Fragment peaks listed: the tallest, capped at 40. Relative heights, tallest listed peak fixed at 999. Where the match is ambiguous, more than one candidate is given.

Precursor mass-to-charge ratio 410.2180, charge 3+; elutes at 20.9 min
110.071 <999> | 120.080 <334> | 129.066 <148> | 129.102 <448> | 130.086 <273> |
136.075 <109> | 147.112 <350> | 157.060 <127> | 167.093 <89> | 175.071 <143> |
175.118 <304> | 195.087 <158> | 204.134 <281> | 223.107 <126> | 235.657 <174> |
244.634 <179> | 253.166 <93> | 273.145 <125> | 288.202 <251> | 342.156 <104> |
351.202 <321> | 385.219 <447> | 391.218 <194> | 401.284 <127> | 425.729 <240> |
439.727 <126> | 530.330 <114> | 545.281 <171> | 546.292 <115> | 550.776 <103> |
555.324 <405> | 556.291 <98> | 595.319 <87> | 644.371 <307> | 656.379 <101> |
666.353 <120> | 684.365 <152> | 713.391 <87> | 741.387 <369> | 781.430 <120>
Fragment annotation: 110.071 is imm H | 129.102 is y1-18 | 385.219 is b3 | 555.324 is b5 | 741.387 is b7 | 147.112 is y1 | 120.080 is imm F | 351.202 is y3 | 204.134 is y2 | 130.086 is y1-17 | 244.634 is y4(2+) | 545.281 is y5 | 195.087 is internal GH | 684.365 is b6 | 439.727 is b8(2+) | 273.145 is y5(2+) | 666.353 is b6-18 | 342.156 is internal GHF | 253.166 is b2-17 | 167.093 is internal GH-28 | 713.391 is a7
Candidate peptides:
  IRDLGEGHFGK [near certain]
PTMs: none
Mass error: -3.1 ppm
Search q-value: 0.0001
Neutral mass: 1227.632 Da

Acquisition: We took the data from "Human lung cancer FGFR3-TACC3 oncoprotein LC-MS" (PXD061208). Sample from Homo sapiens. Sample details: strain: A549; material: cell lysate immunoprecipitate; genotype: FGFR3 overexpression; extract: anti-FLAG immunoprecipitation. The protease here was trypsin. Acquisition details: instrument Orbitrap Exploris 480, fragmentation HCD.